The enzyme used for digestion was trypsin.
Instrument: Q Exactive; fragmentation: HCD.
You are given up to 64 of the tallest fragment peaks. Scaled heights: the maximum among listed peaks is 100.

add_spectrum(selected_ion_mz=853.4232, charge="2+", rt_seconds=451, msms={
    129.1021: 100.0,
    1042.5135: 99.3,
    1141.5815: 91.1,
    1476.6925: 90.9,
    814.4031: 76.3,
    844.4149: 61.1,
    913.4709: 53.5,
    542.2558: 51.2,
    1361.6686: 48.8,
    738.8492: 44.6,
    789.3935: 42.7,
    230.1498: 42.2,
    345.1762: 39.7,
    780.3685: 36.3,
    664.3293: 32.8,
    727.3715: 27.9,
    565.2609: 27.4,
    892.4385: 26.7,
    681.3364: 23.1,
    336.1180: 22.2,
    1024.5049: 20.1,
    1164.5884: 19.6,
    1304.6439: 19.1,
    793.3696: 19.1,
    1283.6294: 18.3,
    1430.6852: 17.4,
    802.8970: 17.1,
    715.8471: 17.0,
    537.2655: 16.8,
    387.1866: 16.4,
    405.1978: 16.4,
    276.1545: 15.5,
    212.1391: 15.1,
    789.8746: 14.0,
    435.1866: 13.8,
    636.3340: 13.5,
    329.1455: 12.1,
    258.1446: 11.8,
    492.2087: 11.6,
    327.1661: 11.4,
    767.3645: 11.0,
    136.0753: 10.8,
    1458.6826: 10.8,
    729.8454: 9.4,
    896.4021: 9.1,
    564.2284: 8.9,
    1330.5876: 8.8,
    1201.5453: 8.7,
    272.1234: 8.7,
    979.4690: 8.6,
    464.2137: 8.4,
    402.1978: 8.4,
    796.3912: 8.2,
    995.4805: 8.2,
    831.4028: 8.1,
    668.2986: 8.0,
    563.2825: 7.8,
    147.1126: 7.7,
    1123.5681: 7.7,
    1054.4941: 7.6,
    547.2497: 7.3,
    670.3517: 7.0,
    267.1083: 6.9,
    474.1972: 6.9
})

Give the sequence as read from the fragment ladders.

Neutral mass 1704.832 Da (precursor m/z 853.4232, 2+).

The y series goes from the C-terminus, and its starting value is water plus a proton (19.018):
y1 147.1126: +128.0948 = K
y2 276.1545: +129.0419 = E
y3 405.1978: +129.0433 = E
y4 542.2558: +137.0580 = H
y5 670.3517: +128.0959 = K
y6 727.3715: +57.0198 = G
y7 814.4031: +87.0316 = S
y8 913.4709: +99.0678 = V
y9 1042.5135: +129.0426 = E
y10 1141.5815: +99.0680 = V
y11 1304.6439: +163.0624 = Y
y12 1361.6686: +57.0247 = G
y13 1476.6925: +115.0239 = D
Last y -> MH+ (whole peptide): 229.15 = possibly K + T (order not shown)

For the b series, read from the N-terminus and start from a proton (1.007):
b2 230.1498: +229.1425 = possibly K + T (order not shown)
b3 345.1762: +115.0264 = D
b4 402.1978: +57.0216 = G
b5 565.2609: +163.0631 = Y
b6 664.3293: +99.0684 = V
b7 793.3696: +129.0403 = E
b8 892.4385: +99.0689 = V
b9 979.4690: +87.0305 = S
b11 1164.5884: +185.1194 = possibly G + K (order not shown)
b13 1430.6852: +266.0968 = possibly E + H (order not shown)
The last b ion falls 257.14 short of MH+ minus water, which corresponds to possibly E + K, or R + T (order not shown)

Reading, N- to C-terminus: <gap 229.1425>DGYVEVSGKHEEK (unresolved stretches are given as masses).

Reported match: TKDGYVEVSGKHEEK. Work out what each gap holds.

TK weighs 229.143, for the gap of 229.1425.
Its calculated mass is 1704.832 Da, and the precursor gives 1704.832.

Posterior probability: 0.99
Fragment ions: 129.1021 y_1-H2O, 136.0753 imm. Y, 147.1126 y_1, 212.1391 b_2-H2O, 230.1498 b_2, 258.1446 y_2-H2O, 267.1083 int. HE, 276.1545 y_2, 327.1661 b_3-H2O, 336.1180 int. DGY, 345.1762 b_3, 387.1866 y_3-H2O, 402.1978 b_4, 405.1978 y_3, 435.1866 int. DGYV, 464.2137 int. KDGY, 537.2655 a_5, 542.2558 y_4, 547.2497 b_5-H2O, 565.2609 b_5, 636.3340 a_6, 664.3293 b_6, 670.3517 y_5, 681.3364 y_12++, 715.8471 b_13++, 727.3715 y_6, 729.8454 y_13-H2O++, 738.8492 y_13++, 780.3685 b_14++, 793.3696 b_7, 796.3912 y_7-H2O, 802.8970 y_14++, 814.4031 y_7, 844.4149 precursor-H2O++, 892.4385 b_8, 913.4709 y_8, 979.4690 b_9, 1024.5049 y_9-H2O, 1042.5135 y_9, 1123.5681 y_10-H2O, 1141.5815 y_10, 1164.5884 b_11, 1283.6294 b_12-H2O, 1304.6439 y_11, 1361.6686 y_12, 1430.6852 b_13, 1458.6826 y_13-H2O, 1476.6925 y_13